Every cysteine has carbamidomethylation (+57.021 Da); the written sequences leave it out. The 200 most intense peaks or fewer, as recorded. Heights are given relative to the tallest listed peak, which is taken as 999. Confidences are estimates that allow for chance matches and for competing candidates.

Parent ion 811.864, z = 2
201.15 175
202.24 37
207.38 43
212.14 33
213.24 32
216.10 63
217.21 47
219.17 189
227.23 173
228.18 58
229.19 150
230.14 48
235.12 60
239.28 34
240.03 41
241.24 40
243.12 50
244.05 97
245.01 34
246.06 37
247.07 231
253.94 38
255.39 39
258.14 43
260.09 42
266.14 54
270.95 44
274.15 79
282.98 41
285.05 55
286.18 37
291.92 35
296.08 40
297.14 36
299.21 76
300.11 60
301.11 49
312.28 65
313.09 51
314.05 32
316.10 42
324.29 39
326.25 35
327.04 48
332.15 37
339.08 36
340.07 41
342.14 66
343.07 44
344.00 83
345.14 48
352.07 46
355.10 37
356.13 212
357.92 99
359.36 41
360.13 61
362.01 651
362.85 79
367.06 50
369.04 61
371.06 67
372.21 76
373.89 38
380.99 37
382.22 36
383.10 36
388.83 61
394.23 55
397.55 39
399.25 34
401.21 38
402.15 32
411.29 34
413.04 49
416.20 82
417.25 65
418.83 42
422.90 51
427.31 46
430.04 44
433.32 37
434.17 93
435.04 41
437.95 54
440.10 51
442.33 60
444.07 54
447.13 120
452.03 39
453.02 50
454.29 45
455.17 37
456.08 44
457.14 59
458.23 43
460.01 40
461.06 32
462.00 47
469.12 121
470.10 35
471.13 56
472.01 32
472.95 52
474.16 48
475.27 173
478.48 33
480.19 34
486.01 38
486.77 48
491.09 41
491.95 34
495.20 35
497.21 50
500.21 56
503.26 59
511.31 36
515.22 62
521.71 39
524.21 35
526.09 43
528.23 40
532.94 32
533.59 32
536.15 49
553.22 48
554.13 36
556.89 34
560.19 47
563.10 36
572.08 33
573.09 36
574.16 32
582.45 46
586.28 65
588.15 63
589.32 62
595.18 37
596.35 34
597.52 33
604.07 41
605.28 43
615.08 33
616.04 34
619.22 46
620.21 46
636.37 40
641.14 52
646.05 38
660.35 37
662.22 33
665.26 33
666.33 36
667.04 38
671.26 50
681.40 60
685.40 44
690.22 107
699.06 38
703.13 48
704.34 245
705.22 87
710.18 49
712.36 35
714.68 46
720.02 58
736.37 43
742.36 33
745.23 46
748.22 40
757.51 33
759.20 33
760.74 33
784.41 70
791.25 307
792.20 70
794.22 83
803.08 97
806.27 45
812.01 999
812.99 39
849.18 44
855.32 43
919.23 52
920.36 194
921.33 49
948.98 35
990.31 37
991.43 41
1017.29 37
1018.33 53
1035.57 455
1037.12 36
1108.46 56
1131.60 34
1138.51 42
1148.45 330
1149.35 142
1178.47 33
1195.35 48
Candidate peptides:
1. DMDILDESGNVCVR, probability 99%
Monoisotopic mass: 1621.7076 Da
Backbone bonds with an ion: 9 of 13
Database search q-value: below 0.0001
Taxon: Bacillus subtilis
Neutral mass: 1621.713 Da
Order not shown by the fragments: D1-M2, G9-V11, V13-R14
Assignments: 274.15 y2, 434.17 y3, 704.34 y6, 791.25 y7, 920.36 y8, 1035.57 y9, 1148.45 y10, 247.07 b2, 362.01 b3, 475.27 b4, 588.15 b5, 416.20 y3-H2O, 515.22 y4-H2O, 344.00 b3-H2O, 457.14 b4-H2O, 447.13 a4, 560.19 a5, 803.08 precursor-H2O^2, 362.85 b3 iso1, 705.22 y6 iso1, 792.20 y7 iso1, 921.33 y8 iso1, 1149.35 y10 iso1

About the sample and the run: The material is from Bacillus subtilis subsp. subtilis NCIB 3610 = ATCC 6051 = DSM 10. Proteins were subjected to digestion with trypsin. The fragmentation method was HCD. Expect fragment mass errors of up to 0.5 m/z.